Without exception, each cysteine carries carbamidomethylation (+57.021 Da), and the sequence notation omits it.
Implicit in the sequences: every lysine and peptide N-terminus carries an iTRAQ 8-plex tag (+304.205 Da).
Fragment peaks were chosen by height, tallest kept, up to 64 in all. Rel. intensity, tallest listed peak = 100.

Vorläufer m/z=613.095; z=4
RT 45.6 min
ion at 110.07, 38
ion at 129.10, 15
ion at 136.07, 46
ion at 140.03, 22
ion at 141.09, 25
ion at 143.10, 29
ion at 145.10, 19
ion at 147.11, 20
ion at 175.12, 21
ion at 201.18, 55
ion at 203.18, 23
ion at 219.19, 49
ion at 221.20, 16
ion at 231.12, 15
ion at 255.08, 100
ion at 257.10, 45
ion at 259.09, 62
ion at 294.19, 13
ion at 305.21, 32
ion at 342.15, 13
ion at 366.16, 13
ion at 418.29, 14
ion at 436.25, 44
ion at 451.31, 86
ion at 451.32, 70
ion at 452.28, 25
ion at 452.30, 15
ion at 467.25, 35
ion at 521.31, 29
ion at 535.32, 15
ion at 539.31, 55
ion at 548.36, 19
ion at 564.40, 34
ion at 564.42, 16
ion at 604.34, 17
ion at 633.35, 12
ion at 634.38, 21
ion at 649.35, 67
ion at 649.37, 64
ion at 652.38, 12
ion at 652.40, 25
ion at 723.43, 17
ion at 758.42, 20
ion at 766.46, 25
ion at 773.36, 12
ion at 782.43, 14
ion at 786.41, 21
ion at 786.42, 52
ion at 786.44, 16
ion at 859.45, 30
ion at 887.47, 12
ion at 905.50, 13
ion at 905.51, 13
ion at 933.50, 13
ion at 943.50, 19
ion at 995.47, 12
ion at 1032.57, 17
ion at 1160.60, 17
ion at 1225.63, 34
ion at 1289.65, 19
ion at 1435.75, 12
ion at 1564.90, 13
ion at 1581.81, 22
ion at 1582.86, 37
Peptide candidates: {"FSIAYNLDREFGPALK": "secure, 99%"}
Chemical formula: C100[13C]14H177N27[15N]2O30; Share of listed intensity explained: 23%; Cleavages seen: 8 of 15; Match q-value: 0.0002; Precursor neutral mass: 2448.351 Da; Residues the ladder does not order: N6-G12, P13-A14
Peak annotations:
ion at 110.07, 38 (unassigned)
ion at 129.10, 15 (unassigned)
ion at 136.07, 46 (immonium Y)
ion at 140.03, 22 (unassigned)
ion at 141.09, 25 (unassigned)
ion at 143.10, 29 (unassigned)
ion at 145.10, 19 (unassigned)
ion at 147.11, 20 (unassigned)
ion at 175.12, 21 (unassigned)
ion at 201.18, 55 (unassigned)
ion at 203.18, 23 (unassigned)
ion at 219.19, 49 (unassigned)
ion at 221.20, 16 (unassigned)
ion at 231.12, 15 (unassigned)
ion at 255.08, 100 (unassigned)
ion at 257.10, 45 (unassigned)
ion at 259.09, 62 (unassigned)
ion at 294.19, 13 (unassigned)
ion at 305.21, 32 (cleaved tag)
ion at 342.15, 13 (unassigned)
ion at 366.16, 13 (unassigned)
ion at 418.29, 14 (unassigned)
ion at 436.25, 44 (unassigned)
ion at 451.31, 86 (unassigned)
ion at 451.32, 70 (y1)
ion at 452.28, 25 (b1)
ion at 452.30, 15 (unassigned)
ion at 467.25, 35 (unassigned)
ion at 521.31, 29 (b2-H2O)
ion at 535.32, 15 (unassigned)
ion at 539.31, 55 (b2)
ion at 548.36, 19 (unassigned)
ion at 564.40, 34 (y2)
ion at 564.42, 16 (unassigned)
ion at 604.34, 17 (unassigned)
ion at 633.35, 12 (unassigned)
ion at 634.38, 21 (b3-H2O)
ion at 649.35, 67 (unassigned)
ion at 649.37, 64 (unassigned)
ion at 652.38, 12 (unassigned)
ion at 652.40, 25 (b3)
ion at 723.43, 17 (b4)
ion at 758.42, 20 (unassigned)
ion at 766.46, 25 (unassigned)
ion at 773.36, 12 (unassigned)
ion at 782.43, 14 (y11++)
ion at 786.41, 21 (unassigned)
ion at 786.42, 52 (unassigned)
ion at 786.44, 16 (unassigned)
ion at 859.45, 30 (b12++)
ion at 887.47, 12 (unassigned)
ion at 905.50, 13 (unassigned)
ion at 905.51, 13 (unassigned)
ion at 933.50, 13 (unassigned)
ion at 943.50, 19 (b14++)
ion at 995.47, 12 (unassigned)
ion at 1032.57, 17 (unassigned)
ion at 1160.60, 17 (unassigned)
ion at 1225.63, 34 (unassigned)
ion at 1289.65, 19 (unassigned)
ion at 1435.75, 12 (unassigned)
ion at 1564.90, 13 (unassigned)
ion at 1581.81, 22 (unassigned)
ion at 1582.86, 37 (unassigned)

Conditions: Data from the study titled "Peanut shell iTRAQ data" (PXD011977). Organism: Arachis hypogaea. The sample: run type: fraction series; material: shell; extract: high-pH reversed-phase peptide fraction; itraq channels: mixed treatment conditions. Cleaved with trypsin. The instrument in this experiment was TripleTOF 5600.